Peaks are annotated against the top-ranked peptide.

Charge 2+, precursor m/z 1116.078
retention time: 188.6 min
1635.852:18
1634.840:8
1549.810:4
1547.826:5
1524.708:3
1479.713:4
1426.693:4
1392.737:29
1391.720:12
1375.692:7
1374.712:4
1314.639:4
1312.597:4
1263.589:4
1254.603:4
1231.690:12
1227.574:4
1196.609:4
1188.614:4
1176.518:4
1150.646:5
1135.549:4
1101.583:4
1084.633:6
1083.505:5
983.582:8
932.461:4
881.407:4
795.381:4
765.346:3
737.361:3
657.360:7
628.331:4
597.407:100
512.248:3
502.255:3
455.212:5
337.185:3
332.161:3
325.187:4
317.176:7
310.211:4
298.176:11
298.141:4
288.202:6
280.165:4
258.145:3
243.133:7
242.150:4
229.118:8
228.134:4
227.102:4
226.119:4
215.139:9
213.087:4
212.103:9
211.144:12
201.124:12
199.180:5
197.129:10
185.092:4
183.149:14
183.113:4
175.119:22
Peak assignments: 175.119 = y1 +R, 288.202 = y2 +L, 597.407 = y5 +PVI, 983.582 = y9, 1084.633 = y10 +T, 1231.690 = y11 +F, 1391.720 = y12 +C[+57.0215], 1547.826 = y14 +GV, 1634.840 = y15 +S, 1374.712 = y12-17, 258.145 = int LSG, 280.165 = int PLS-18, 298.176 = int PLS, 310.211 = int PVI
Sequence: VDGDPLSGVC[+57.0215]FTGLTDPVILR (confidence 90%)
Modified residues: carbamidomethylation on C10; Chemical formula: C98H159N25O32S; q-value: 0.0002; Order not fixed by the main ion series: V1-L6, G8-V9, G13-D16, P17-I19

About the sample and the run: Material from Schistosoma mansoni was analysed. Recorded for this sample: material: male posterior third (back end); time: adult, 45 days after mouse infection; sex: male. The sample was digested using trypsin.